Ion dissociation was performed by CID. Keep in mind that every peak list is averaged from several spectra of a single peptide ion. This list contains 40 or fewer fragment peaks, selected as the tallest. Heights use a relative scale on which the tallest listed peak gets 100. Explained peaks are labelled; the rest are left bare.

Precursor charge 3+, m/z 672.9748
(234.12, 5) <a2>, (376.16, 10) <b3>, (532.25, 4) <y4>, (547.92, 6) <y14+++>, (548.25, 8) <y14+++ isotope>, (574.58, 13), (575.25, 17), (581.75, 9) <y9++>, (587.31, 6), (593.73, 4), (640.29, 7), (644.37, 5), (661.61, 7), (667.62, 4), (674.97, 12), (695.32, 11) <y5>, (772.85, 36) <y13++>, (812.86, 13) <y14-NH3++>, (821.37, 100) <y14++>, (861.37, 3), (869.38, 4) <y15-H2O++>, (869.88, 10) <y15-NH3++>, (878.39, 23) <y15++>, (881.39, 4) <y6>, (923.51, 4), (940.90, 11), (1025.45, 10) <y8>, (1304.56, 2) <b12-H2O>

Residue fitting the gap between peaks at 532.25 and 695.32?
The interval measures 163.07 and matches tyrosine (Y), residue mass 163.06.

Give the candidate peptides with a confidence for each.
{"FNNPPDGLHGSWYGHYR": 0.99}